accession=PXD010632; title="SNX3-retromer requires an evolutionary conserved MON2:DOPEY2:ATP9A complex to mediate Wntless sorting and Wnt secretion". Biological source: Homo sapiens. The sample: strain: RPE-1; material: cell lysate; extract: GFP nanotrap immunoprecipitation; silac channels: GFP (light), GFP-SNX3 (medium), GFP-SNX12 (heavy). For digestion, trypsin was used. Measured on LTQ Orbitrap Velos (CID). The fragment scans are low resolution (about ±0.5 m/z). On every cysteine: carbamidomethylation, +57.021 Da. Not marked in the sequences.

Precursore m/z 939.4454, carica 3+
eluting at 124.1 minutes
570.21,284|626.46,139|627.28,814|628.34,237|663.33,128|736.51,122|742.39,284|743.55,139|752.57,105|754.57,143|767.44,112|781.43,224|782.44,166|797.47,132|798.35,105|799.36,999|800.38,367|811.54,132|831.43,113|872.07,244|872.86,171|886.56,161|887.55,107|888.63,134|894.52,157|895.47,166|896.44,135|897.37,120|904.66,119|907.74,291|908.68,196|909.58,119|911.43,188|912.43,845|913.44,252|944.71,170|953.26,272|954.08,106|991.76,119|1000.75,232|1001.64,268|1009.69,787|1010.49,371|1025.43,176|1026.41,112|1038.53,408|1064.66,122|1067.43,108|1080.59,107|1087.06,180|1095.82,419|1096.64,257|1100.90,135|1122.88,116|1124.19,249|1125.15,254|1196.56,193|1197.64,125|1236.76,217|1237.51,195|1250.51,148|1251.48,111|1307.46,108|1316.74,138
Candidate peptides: {"SPHQNVCEQAVWALGNIIGDGPQCR[Label:13C(6)15N(4)]": "99%"}
Modifications: a heavy SILAC label on R25
Molecular formula: C112[13C]6H184N34[15N]4O38S2
Theoretical neutral mass: 2815.3158 Da
Share of listed intensity explained: 50%
Fragment ions:
570.21,y4
627.28,y5
628.34,y5 isotope
663.33,b6
742.39,y6
743.55,y6 isotope
754.57,b13²⁺
799.36,y7
800.38,y7 isotope
912.43,y8
913.44,y8 isotope
1009.69,b18²⁺
1025.43,y9
1026.41,y9 isotope
1095.82,b20²⁺
1124.19,b21²⁺
1196.56,y11
1197.64,y11 isotope
1236.76,b23²⁺
1250.51,b11
1251.48,b11 isotope
1316.74,y23²⁺ or b24²⁺